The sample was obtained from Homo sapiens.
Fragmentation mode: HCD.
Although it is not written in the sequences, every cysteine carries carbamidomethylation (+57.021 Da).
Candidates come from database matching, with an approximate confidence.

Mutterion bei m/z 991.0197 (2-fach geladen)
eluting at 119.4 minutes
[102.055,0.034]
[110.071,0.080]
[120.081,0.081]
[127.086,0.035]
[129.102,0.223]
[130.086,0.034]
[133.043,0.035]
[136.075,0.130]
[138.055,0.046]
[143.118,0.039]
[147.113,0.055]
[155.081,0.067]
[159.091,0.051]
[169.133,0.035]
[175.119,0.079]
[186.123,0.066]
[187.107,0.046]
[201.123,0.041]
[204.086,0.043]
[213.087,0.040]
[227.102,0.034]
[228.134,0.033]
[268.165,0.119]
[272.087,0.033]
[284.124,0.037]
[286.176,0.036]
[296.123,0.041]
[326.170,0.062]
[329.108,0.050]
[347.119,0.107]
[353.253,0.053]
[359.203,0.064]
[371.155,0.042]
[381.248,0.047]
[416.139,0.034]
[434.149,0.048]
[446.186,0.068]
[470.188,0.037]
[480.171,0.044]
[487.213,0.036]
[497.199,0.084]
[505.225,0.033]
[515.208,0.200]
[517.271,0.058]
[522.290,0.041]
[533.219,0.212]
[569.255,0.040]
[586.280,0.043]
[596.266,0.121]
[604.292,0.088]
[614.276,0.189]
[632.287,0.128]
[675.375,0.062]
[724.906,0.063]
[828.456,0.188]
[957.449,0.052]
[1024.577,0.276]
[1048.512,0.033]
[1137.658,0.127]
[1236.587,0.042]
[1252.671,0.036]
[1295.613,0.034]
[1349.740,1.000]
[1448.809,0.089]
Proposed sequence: GSSDSVVPDLPVPTISAPSR [almost certain, 99%]
Modifications: none
Elemental formula: C85H141N23O31
Monoisotopic mass: 1980.0164 Da
Precursor mass error: +4.3 ppm
Protein: LIM domain only protein 7 (LMO7, Q8WWI1)
Observed mass: 1980.025 Da
Residues the ladder does not order: G1-D4, P8-D9, P11-V12, P13-I15, S16-A17, P18-S19
Fragment annotation:
175.119	y1
359.203	y3
517.271	y5
828.456	y8
1024.577	y10
1137.658	y11
1349.740	y13
675.375	y13^2
1448.809	y14
724.906	y14^2
347.119	b4
434.149	b5
533.219	b6
632.287	b7
957.449	b10
329.108	b4-H2O
416.139	b5-H2O
515.208	b6-H2O
614.276	b7-H2O
505.225	a6
604.292	a7
187.107	SV internal
201.123	IS internal
213.087	PD internal
268.165	SVV-H2O internal
286.176	SVV internal
326.170	PDL internal
522.290	PDLPV internal